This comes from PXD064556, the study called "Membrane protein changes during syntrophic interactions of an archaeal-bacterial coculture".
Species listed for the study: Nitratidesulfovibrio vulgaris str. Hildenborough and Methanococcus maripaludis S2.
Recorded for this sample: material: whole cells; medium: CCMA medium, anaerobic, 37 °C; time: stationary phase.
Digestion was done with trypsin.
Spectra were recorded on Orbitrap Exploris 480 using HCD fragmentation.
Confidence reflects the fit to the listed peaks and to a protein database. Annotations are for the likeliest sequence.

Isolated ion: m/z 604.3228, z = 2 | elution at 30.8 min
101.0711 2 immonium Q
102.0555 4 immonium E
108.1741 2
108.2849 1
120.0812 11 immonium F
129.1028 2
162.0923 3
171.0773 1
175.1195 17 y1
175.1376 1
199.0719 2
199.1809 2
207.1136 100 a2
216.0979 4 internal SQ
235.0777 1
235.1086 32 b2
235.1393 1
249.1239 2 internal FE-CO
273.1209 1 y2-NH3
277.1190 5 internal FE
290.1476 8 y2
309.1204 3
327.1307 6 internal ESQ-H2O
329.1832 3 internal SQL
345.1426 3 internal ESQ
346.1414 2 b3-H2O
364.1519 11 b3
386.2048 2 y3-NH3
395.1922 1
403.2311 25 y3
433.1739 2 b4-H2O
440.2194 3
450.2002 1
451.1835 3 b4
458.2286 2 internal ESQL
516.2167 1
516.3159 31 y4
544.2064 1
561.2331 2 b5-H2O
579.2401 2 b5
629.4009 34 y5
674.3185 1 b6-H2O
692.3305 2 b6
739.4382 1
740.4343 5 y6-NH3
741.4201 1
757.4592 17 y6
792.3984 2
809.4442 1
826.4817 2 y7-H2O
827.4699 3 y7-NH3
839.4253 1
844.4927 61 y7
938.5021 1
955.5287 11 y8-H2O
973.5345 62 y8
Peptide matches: {"SFESQLILDR": "firm, 99%"}
Mods: none
Elemental formula: C53H86N14O18
Calculated mass: 1206.6245 Da
Matched intensity: 93%
Cleavages seen: 8 of 9
Protein match: Pyridine nucleotide-disulfide oxidoreductase (DVU_3212, Q726E1)
Position in protein: 537-546
Protein's organism: Nitratidesulfovibrio vulgaris
Measured neutral mass: 1206.631 Da
Stretches of unproven order: S1-F2